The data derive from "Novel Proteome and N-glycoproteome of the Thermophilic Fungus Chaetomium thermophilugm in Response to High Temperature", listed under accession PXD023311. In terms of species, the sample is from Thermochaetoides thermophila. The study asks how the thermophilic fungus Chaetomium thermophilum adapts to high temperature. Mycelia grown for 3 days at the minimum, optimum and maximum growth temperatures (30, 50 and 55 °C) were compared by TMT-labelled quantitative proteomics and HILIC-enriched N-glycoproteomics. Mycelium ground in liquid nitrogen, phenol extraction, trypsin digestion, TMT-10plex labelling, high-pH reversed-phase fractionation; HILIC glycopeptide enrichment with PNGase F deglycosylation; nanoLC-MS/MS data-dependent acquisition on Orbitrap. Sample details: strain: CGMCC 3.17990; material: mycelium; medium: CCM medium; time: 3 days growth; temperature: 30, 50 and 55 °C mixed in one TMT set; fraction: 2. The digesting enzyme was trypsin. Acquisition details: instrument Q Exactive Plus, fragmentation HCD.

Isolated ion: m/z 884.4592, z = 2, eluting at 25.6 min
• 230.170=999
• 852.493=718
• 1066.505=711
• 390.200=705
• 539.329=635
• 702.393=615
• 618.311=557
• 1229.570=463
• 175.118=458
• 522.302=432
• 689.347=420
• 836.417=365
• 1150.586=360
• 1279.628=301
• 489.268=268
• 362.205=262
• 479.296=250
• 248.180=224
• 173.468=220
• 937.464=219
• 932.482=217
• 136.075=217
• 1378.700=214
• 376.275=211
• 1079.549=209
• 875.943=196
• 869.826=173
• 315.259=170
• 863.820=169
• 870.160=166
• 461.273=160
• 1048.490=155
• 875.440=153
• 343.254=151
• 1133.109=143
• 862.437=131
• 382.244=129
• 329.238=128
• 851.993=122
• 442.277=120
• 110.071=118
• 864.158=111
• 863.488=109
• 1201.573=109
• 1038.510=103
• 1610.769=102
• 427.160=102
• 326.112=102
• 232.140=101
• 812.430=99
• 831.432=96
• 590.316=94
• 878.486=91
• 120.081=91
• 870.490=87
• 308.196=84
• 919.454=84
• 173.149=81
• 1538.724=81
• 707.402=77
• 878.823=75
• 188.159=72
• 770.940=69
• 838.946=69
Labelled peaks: 175.118 -> y1; 232.140 -> y2; 442.277 -> y4; 539.329 -> y5; 702.393 -> y6; 831.432 -> y7; 932.482 -> y8; 1079.549 -> y9; 1150.586 -> y10; 1279.628 -> y11; 1378.700 -> y12; 390.200 -> b1; 489.268 -> b2; 618.311 -> b3; 689.347 -> b4; 836.417 -> b5; 937.464 -> b6; 1066.505 -> b7; 1229.570 -> b8; 522.302 -> y5-NH3; 919.454 -> b6-H2O; 1048.490 -> b7-H2O; 362.205 -> a1; 461.273 -> a2; 590.316 -> a3; 1038.510 -> a7; 1201.573 -> a8; 875.440 -> p-H2O(2+); 875.943 -> p-NH3(2+); 308.196 -> int. PPL; 120.081 -> imm(F); 136.075 -> imm(Y); 230.170 -> intact tag
Top hit: [TMT6plex]-C[Carbamidomethyl]VEAFTEYPPLGR
Reliability: 90%
Mods: a TMT 6/10/11-plex tag on the N-terminus and carbamidomethylation on C1 | Formula: C77[13C]4H123N18[15N]O23S | Calculated monoisotopic mass: 1766.8864 Da | Matched intensity: 69% | Bond coverage: 11 of 12 | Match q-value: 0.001 | Protein match: Elongation factor 1-alpha (CTHT_0012210, G0S136) | Residues the ladder does not order: P10-L11